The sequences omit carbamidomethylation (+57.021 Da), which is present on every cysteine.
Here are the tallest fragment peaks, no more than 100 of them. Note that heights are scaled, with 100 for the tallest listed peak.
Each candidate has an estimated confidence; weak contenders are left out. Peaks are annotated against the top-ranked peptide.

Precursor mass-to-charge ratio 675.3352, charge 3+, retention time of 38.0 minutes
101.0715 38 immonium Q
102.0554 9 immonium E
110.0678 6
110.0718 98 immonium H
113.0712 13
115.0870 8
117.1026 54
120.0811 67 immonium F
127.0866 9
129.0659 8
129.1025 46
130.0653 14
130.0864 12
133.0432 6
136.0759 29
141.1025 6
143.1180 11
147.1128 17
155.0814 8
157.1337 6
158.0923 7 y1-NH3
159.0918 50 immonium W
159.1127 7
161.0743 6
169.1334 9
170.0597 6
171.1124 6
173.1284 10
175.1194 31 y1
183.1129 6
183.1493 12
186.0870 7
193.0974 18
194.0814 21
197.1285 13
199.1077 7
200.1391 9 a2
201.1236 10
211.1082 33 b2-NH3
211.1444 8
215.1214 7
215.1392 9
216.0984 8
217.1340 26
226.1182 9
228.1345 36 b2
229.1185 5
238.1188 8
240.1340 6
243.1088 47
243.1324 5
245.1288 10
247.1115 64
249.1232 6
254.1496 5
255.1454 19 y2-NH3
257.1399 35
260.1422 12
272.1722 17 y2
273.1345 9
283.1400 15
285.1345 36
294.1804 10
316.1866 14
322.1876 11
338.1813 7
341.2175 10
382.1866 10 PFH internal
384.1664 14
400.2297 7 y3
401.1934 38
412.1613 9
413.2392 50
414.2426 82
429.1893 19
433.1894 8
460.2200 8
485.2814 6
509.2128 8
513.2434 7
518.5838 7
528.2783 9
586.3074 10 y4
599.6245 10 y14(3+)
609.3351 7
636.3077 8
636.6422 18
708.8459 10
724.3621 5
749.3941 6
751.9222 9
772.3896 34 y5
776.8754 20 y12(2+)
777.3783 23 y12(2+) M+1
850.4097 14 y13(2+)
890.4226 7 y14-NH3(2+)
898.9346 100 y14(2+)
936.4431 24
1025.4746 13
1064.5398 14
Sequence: VQPFHVRGESDWWQPR, confident, 99%
Calculated mass: 2022.9813 Da
Explained intensity: 36%
Bonds covered: 8 of 15
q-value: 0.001
Observed mass: 2022.984 Da
Stretches of unproven order: V1-Q2, H5-D11

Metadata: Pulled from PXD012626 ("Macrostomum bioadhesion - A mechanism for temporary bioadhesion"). The specimen is from Macrostomum lignano. Conditions of this sample: strain: DV1. Protein cleavage by trypsin. The instrument was Q Exactive, and the fragmentation method was HCD.